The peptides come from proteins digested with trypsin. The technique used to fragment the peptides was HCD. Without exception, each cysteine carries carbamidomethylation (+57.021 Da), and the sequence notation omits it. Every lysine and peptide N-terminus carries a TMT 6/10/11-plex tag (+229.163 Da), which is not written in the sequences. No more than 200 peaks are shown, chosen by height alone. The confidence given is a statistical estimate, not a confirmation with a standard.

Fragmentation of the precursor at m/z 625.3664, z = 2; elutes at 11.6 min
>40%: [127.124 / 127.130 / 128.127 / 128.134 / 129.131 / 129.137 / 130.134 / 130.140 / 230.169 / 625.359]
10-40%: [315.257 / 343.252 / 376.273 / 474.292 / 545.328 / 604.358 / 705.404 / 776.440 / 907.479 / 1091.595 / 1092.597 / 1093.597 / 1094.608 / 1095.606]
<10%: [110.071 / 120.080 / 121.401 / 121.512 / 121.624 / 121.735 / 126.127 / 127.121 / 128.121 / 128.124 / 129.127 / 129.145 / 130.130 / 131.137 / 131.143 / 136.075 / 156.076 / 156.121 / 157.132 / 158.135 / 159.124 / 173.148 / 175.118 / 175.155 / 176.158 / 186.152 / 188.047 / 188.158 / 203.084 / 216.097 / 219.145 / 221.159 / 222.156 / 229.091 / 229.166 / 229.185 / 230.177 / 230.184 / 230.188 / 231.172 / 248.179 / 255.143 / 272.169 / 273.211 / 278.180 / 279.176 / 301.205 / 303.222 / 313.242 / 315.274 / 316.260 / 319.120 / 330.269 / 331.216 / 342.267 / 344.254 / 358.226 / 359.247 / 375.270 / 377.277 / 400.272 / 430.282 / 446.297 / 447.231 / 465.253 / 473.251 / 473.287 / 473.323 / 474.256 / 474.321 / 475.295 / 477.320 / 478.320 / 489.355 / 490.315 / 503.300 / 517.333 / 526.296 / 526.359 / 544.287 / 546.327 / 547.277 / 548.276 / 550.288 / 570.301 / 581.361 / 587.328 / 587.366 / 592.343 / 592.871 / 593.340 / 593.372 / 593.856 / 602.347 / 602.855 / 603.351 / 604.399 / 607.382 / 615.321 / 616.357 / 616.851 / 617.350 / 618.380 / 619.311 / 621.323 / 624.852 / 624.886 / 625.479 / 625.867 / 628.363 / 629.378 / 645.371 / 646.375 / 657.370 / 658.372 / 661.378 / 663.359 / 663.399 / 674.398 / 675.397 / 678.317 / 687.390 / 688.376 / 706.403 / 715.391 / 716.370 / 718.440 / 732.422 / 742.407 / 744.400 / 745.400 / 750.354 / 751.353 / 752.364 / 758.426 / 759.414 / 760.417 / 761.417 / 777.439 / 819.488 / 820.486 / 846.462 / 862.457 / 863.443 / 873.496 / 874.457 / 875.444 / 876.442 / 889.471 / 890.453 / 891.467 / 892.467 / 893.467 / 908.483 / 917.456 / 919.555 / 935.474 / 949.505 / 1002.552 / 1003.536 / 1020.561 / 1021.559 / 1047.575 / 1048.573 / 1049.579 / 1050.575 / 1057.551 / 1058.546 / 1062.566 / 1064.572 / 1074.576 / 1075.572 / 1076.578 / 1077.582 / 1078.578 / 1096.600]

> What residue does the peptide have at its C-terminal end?
Lysine (K).

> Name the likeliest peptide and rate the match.
IMATNNK (0.99)

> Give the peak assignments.
reporter 126.127, reporter 127.121, reporter 127.124, reporter 127.130, reporter 128.124, reporter 128.127, reporter 128.134, reporter 129.127, reporter 129.131, reporter 129.137, reporter 129.145, reporter 130.130, reporter 130.134, reporter 130.140, reporter 131.137, reporter 131.143, internal-MA 203.084, internal-TN 216.097, internal-NN 229.091, cleaved tag 230.169, a1 315.257, a1+i 316.260, b1 343.252, b1+i 344.254, y1-NH3 359.247, y1 376.273, y1+i 377.277, a2 446.297, y2-NH3 473.287, b2 474.292, b2+i 475.295, y2 490.315, a3 517.333, b3 545.328, b3+i 546.327, y3-NH3 587.328, y3 604.358, p-H2O(2+) 616.357, p-NH3(2+) 616.851, p-NH3(2+)+i 617.350, a4 618.380, b4-H2O 628.363, b4 646.375, y4-H2O 687.390, y4-NH3 688.376, y4 705.404, y4+i 706.403, a5 732.422, b5-H2O 742.407, y5-H2O 758.426, y5-NH3 759.414, b5 760.417, b5+i 761.417, y5 776.440, y5+i 777.439, a6 846.462, b6 874.457, y6-H2O 889.471, y6-NH3 890.453, y6 907.479, y6+i 908.483

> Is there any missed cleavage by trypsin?
Missed cleavages: none.

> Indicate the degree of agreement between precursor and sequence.
Computed m/z 625.3706, giving -6.7 ppm error.

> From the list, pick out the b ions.
b1, b2, b3, b4, b5 and b6.